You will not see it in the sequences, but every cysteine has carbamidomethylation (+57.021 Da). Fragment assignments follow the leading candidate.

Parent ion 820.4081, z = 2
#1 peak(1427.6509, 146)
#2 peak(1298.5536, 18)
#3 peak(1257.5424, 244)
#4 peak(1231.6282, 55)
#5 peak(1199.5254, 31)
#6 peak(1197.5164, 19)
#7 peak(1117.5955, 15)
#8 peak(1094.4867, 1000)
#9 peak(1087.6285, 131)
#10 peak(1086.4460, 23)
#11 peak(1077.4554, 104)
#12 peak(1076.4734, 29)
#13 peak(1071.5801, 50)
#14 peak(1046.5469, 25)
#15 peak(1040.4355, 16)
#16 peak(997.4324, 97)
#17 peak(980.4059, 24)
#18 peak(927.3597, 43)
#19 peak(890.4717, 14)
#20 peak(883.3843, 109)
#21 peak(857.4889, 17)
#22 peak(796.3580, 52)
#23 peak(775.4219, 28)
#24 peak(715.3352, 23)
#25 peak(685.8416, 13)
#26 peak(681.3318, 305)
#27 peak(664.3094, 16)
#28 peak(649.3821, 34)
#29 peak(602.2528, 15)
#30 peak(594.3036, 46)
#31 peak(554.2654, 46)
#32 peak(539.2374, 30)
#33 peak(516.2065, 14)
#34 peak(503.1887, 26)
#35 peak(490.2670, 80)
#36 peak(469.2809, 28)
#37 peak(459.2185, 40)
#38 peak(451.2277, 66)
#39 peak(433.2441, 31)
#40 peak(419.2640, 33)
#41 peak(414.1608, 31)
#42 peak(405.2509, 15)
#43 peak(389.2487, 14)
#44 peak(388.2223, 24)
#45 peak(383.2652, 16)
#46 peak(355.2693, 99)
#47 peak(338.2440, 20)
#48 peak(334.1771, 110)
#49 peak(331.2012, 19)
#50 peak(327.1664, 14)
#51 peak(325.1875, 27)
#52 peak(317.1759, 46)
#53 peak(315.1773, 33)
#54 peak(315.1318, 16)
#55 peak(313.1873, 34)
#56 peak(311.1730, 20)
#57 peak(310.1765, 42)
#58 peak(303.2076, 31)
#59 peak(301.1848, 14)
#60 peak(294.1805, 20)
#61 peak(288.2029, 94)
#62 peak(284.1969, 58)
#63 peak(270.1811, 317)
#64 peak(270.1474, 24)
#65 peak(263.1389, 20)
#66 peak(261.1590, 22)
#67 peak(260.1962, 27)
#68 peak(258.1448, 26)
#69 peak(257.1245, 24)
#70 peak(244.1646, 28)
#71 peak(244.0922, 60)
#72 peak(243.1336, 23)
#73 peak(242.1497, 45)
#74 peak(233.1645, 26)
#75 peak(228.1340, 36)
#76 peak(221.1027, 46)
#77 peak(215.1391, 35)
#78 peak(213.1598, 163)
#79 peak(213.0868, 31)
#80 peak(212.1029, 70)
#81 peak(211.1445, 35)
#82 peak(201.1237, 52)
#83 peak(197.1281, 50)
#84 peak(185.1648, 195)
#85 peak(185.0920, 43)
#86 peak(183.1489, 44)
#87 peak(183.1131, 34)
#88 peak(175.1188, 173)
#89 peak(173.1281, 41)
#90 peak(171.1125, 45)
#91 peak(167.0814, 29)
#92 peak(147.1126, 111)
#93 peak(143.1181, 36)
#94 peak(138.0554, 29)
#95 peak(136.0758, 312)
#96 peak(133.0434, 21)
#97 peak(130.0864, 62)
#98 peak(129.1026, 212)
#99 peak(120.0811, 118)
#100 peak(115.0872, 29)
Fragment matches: [(175.12, "y1"), (594.30, "y6"), (681.33, "y7"), (796.36, "y8"), (883.38, "y9"), (997.43, "y10"), (1094.49, "y11"), (1257.54, "y12"), (1427.65, "y14"), (213.16, "b2"), (270.18, "b3"), (383.27, "b4"), (664.31, "y7-NH3"), (980.41, "y10-NH3"), (1076.47, "y11-H2O"), (1077.46, "y11-NH3"), (539.24, "y11-NH3++"), (185.16, "a2"), (355.27, "a4"), (143.12, "int. IG-CO"), (171.11, "int. IG"), (212.10, "int. PN"), (284.20, "int. IGL"), (334.18, "int. GLY"), (414.16, "int. PNSD"), (120.08, "imm. F"), (136.08, "imm. Y")]
Leading candidate: VIGLYPNSDSGGAFSR
Confidence in the match: 99%
Mods: none
Chemical formula: C72H110N20O24
Calculated mass: 1638.8002 Da
Matched intensity: 60%
Order not shown by the fragments: V1-I2, G11-S15

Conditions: Taxon: Schistosoma mansoni. The sample: material: male head; time: adult, 45 days after mouse infection; sex: male. Protease for the digest: trypsin.